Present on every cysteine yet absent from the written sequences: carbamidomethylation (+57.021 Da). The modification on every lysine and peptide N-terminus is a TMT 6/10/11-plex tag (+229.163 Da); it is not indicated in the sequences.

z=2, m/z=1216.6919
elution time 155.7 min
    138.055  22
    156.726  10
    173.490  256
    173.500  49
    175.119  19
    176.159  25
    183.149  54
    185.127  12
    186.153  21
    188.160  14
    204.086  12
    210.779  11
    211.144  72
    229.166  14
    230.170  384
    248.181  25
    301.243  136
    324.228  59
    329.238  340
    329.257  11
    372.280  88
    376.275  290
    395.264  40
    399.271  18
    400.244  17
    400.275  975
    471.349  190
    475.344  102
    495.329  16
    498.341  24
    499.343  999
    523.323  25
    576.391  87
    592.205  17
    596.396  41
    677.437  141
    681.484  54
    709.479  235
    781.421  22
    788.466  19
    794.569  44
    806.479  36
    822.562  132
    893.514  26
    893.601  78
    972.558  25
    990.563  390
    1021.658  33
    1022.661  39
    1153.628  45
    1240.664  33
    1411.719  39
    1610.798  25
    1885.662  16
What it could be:
* VAVPLIAQGNSYPSETTVK	firm, 99%
Calculated monoisotopic mass: 2431.3728 Da | Error: -1.5 ppm | Matched intensity: 89% | Cleavages seen: 17 of 18
Fragment annotation: 183.149 = int PL-CO, 185.127 = int IA, 211.144 = int PL, 230.170 = tag ion, 301.243 = a1, 324.228 = int PLI, 329.238 = b1, 372.280 = a2, 376.275 = y1, 395.264 = int PLIA, 400.275 = b2, 471.349 = a3, 475.344 = y2, 499.343 = b3, 523.323 = int PLIAQ, 576.391 = y3, 596.396 = b4, 677.437 = y4, 681.484 = a5, 709.479 = b5, 788.466 = y5-H2O, 794.569 = a6, 806.479 = y5, 822.562 = b6, 893.514 = y6, 893.601 = b7, 972.558 = y7-H2O, 990.563 = y7, 1021.658 = b8, 1022.661 = b8 isotope, 1153.628 = y8, 1240.664 = y9, 1411.719 = y11

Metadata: The origin of the sample is Sus scrofa domesticus. Sample conditions: strain: Large White; material: myocardial tissue. Enzyme: trypsin. For these measurements the instrument was Orbitrap Fusion and fragmentation was done by HCD.